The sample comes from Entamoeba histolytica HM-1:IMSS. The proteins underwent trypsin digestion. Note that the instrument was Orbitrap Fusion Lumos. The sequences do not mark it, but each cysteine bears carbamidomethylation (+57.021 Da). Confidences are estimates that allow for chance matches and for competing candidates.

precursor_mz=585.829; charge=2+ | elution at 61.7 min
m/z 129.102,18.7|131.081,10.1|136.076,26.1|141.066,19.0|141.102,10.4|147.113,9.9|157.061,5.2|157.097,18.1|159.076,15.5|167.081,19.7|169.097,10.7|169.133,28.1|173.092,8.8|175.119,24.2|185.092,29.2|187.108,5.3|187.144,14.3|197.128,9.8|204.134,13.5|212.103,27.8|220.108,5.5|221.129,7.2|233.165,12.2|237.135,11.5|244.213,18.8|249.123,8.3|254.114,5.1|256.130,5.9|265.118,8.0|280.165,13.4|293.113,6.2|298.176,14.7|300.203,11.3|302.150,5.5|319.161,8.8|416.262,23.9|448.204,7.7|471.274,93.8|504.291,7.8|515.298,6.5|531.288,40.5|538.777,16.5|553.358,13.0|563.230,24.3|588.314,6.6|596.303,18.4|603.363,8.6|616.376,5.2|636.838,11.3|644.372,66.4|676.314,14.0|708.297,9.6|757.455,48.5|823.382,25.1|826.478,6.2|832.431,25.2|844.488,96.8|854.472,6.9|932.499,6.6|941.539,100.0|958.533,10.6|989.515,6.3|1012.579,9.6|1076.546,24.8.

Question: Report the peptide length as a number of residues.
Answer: 11 residues long.

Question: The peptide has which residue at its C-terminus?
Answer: Arginine, i.e. R.

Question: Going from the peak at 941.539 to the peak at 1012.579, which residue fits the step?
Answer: Delta = 71.040; match: alanine (A) (residue mass 71.037).

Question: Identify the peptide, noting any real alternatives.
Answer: ASAPSLLDQIR, 99%

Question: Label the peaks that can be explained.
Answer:
| m/z | ion |
|---|---|
| 131.08 | a2 |
| 141.07 | b2-H2O |
| 141.10 | internal AP-CO |
| 157.10 | internal PS-CO |
| 159.08 | b2 |
| 167.08 | internal PS-H2O |
| 169.10 | internal AP |
| 175.12 | y1 |
| 185.09 | internal PS |
| 212.10 | b3-H2O |
| 256.13 | internal SAP |
| 280.17 | internal PSL-H2O |
| 298.18 | internal PSL |
| 416.26 | y3 |
| 471.27 | y8++ |
| 531.29 | y4 |
| 644.37 | y5 |
| 757.46 | y6 |
| 826.48 | y7-H2O |
| 844.49 | y7 |
| 941.54 | y8 |
| 1012.58 | y9 |
Apparently also in the isolation window: VHPLGVNDVFIDEDGK, charge 3, m/z 585.30; its peaks: y1 147.11, y2 204.13, b2 237.14, y3 319.16, y4 448.20, b5 504.29, y5 563.23, b6 603.36, y6 676.31, y7 823.38, b8 832.43